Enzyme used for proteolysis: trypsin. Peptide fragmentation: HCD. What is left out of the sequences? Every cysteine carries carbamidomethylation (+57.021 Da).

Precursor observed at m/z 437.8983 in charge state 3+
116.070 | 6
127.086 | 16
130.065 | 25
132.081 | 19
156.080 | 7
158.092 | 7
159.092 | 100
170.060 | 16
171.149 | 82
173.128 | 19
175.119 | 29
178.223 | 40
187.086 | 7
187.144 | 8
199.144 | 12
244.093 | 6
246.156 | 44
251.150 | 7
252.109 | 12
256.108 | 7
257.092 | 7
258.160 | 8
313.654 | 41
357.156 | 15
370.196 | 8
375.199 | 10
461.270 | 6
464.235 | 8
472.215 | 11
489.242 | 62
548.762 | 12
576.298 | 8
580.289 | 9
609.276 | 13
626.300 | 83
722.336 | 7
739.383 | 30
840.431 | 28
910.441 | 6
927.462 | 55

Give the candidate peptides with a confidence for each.
VVWSTLHNEAR - confident, 99%

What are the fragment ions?
175.119: y(1), 246.156: y(2), 375.199: y(3), 489.242: y(4), 626.300: y(5), 313.654: y(5)++, 739.383: y(6), 370.196: y(6)++, 840.431: y(7), 927.462: y(8), 464.235: y(8)++, 199.144: b(2), 158.092: y(1)-NH3, 472.215: y(4)-NH3, 609.276: y(5)-NH3, 910.441: y(8)-NH3, 548.762: y(9)-NH3++, 171.149: a(2), 244.093: int NE, 251.150: int LH, 252.109: int HN, 159.092: imm W

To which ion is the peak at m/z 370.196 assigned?
m/z 370.196 is labelled y(6)++, which refers to the last 6 residues (LHNEAR), charge 2+.